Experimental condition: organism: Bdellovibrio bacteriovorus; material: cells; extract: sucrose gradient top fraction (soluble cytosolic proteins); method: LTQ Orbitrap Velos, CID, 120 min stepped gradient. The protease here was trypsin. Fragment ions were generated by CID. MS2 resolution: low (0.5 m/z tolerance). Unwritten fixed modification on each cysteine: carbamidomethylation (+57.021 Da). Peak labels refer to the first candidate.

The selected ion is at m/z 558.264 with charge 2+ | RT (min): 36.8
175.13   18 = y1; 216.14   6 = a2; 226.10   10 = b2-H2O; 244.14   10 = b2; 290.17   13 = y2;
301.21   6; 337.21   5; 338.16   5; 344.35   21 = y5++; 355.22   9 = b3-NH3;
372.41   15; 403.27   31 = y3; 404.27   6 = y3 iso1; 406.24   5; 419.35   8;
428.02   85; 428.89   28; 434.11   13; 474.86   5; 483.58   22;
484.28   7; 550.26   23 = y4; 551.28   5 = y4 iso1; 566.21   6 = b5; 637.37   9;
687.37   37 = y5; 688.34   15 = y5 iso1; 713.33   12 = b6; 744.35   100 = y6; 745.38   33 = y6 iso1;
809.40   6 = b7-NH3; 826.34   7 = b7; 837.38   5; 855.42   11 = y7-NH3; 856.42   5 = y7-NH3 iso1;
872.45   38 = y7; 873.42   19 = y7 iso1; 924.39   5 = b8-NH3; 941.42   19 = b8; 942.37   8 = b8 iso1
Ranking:
* NEQGHFIDR - 99%
Chemical formula: C47H70N16O16
Protein match: Phosphoribosylformylglycinamidine synthase I (purQ, Q6MIZ1)
Residues whose order the peaks leave open: N1-E2